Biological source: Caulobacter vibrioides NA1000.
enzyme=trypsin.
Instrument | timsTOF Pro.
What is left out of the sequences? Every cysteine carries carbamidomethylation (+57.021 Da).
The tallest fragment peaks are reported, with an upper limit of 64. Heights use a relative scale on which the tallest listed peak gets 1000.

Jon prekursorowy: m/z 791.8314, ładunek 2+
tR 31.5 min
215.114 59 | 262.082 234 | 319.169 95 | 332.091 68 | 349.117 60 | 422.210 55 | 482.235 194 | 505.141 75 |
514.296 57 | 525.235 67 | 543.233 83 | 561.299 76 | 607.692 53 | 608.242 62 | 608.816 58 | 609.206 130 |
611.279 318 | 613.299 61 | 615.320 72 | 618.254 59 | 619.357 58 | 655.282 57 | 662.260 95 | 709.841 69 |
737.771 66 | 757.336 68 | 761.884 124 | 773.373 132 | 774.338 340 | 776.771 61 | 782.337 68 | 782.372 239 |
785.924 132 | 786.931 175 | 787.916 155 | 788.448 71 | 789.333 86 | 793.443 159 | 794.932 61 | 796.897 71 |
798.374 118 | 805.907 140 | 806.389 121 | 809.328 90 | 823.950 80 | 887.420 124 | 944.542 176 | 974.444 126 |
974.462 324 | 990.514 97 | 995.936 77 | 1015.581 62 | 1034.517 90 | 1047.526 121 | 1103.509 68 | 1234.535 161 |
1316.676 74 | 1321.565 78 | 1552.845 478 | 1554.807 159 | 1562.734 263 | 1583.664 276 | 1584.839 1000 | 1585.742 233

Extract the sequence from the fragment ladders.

The precursor ion (m/z 791.8314, charge 2+) has a neutral mass of 1581.648 Da.

Series: y; read from: C-terminus; start: water plus a proton (19.018):
y(n) 319.169: +300.151 = a stretch of undetermined residues
y(n) 482.235: +163.066 = Y
y(n) 611.279: +129.044 = E
y(n) 774.338: +163.059 = Y
y(n) 887.420: +113.082 = L/I
y(n) 974.462: +87.042 = S
y(n) 1103.509: +129.047 = E
y(n) 1234.535: +131.026 = M
y(n) 1321.565: +87.030 = S
What is left from the last y ion to MH+: 261.09 = a gap consistent with C(+57.02) + T, or M(+15.99) + N

Reading from the N-terminal end, the b series starts at a proton (1.007):
b2 262.082: +261.075 = a gap consistent with C(+57.02) + T, or M(+15.99) + N
b3 349.117: +87.035 = S
b5 609.206: +260.089 = a gap consistent with E + M
b7 809.328: +200.122 = a gap consistent with L/I + S, or T + V

These steps get as far as [gap 261.075]SMESLYEY[gap 300.151], leaving the gaps open. Each L may be isoleucine.

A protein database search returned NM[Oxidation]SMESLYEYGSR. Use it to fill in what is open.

NM[Oxidation] accounts for the 261.075 gap (calc. 261.078).
GSR accounts for the 300.151 gap (calc. 300.155).
Its calculated mass is 1581.644 Da, and the precursor gives 1581.648.

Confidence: 0.99
Fragment matches: 262.082 = b2; 319.169 = y3; 332.091 = b3-NH3; 349.117 = b3; 482.235 = y4; 609.206 = b5; 611.279 = y5; 774.338 = y6; 809.328 = b7; 887.420 = y7; 974.462 = y8; 1103.509 = y9; 1234.535 = y10; 1321.565 = y11